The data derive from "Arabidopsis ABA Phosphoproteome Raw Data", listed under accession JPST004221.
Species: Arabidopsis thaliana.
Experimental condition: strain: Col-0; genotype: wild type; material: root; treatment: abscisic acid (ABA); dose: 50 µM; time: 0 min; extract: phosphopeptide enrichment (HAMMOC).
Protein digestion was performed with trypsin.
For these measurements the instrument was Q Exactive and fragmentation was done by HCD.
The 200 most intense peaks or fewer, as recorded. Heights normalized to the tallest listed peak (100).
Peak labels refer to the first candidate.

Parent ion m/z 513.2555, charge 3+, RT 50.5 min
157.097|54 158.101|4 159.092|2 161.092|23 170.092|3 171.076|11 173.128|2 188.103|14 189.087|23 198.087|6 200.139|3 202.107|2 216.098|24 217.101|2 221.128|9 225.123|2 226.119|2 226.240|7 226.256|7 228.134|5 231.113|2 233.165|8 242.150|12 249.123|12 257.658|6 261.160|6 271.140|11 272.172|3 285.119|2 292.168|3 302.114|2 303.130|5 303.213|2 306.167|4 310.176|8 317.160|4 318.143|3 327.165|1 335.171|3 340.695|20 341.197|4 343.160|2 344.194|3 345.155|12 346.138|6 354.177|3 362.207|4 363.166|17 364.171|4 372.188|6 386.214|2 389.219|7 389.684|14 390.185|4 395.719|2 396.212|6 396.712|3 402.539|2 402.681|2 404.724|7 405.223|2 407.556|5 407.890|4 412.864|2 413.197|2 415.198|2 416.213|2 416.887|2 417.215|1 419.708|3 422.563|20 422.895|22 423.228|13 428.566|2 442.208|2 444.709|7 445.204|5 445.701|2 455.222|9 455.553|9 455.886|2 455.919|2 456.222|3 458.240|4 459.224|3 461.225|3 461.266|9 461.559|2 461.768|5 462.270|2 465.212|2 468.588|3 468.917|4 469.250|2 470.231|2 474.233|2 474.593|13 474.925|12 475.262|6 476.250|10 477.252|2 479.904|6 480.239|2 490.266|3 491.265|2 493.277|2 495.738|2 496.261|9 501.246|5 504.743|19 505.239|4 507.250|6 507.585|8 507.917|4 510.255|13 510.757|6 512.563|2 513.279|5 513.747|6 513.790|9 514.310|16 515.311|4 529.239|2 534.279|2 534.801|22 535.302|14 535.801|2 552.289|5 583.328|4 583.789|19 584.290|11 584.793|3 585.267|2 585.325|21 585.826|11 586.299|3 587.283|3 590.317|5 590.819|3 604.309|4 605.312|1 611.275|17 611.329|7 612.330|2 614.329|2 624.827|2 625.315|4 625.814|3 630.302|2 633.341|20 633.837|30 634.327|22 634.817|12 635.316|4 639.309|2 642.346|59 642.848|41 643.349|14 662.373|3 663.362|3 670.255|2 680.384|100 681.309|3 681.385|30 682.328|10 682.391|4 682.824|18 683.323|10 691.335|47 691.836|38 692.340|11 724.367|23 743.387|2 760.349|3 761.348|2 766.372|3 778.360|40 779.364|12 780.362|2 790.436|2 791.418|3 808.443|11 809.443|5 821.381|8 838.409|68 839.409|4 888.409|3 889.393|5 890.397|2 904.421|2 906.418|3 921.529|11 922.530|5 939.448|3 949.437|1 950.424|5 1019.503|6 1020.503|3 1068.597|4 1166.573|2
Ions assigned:
303.213  y2
257.658  y4²⁺
681.309  y5
778.360  y6
389.684  y6²⁺
906.418  y7
1019.503  y8
510.255  y8²⁺
1166.573  y9
583.789  y9²⁺
691.335  y11²⁺
461.225  y11³⁺
157.097  b2
271.140  b3
372.188  b4
583.328  y5-H3PO4
292.168  y5-H3PO4²⁺
680.384  y6-H3PO4
760.349  y6-H2O
340.695  y6-H3PO4²⁺
808.443  y7-H3PO4
888.409  y7-H2O
889.393  y7-NH3
404.724  y7-H3PO4²⁺
444.709  y7-H2O²⁺
445.204  y7-NH3²⁺
921.529  y8-H3PO4
461.266  y8-H3PO4²⁺
1068.597  y9-H3PO4
534.801  y9-H3PO4²⁺
585.325  y10-H3PO4²⁺
642.346  y11-H3PO4²⁺
682.328  y11-H2O²⁺
682.824  y11-NH3²⁺
354.177  b4-H2O
501.246  b5-H2O
614.329  b6-H2O
344.194  a4
507.250  p-H2O³⁺
507.585  p-NH3³⁺
188.103  int. NT-CO
198.087  int. NT-H2O
216.098  int. NT
221.128  int. TF-CO
226.119  int. QP
231.113  int. TF-H2O
233.165  int. FL-CO
242.150  int. LQ
249.123  int. TF
261.160  int. FL
345.155  int. NTF-H2O
362.207  int. TFL
363.166  int. NTF
389.219  int. FLQ
476.250  int. NTFL
490.266  int. TFLQ
158.101  b2 13C
217.101  int. NT 13C
341.197  y6-H3PO4²⁺ 13C
364.171  int. NTF 13C
390.185  y6²⁺ 13C
405.223  y7-H3PO4²⁺ 13C
445.701  y7-NH3²⁺ 13C
461.559  y11³⁺ 13C
461.768  y8-H3PO4²⁺ 13C
462.270  y8-H3PO4²⁺ 13C2
477.252  int. NTFL 13C
491.265  int. TFLQ 13C
507.917  p-NH3³⁺ 13C
510.757  y8²⁺ 13C
535.302  y9-H3PO4²⁺ 13C
535.801  y9-H3PO4²⁺ 13C2
584.290  y9²⁺ 13C
584.793  y9²⁺ 13C2
585.826  y10-H3PO4²⁺ 13C
642.848  y11-H3PO4²⁺ 13C
643.349  y11-H3PO4²⁺ 13C2
681.385  y6-H3PO4 13C
682.391  y6-H3PO4 13C2
683.323  y11-NH3²⁺ 13C
691.836  y11²⁺ 13C
692.340  y11²⁺ 13C2
761.348  y6-H2O 13C
779.364  y6 13C
780.362  y6 13C2
809.443  y7-H3PO4 13C
890.397  y7-NH3 13C
922.530  y8-H3PO4 13C
1020.503  y8 13C
Putative peptide: GVNTFLQPS[+79.9663]PNRK (almost certain)
Formula: C64H105N20O22P | Intensity explained: 59% | Bonds covered: 9 of 12 | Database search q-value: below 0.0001 | Measured neutral mass: 1536.745 Da | Residues the ladder does not order: G1-V2, P10-N11, R12-K13
Probably co-isolated: STNLDWYK (2+), giving b2 189.087, b3 303.130, y2 310.176, b4 416.213, y5 724.367, y6 838.409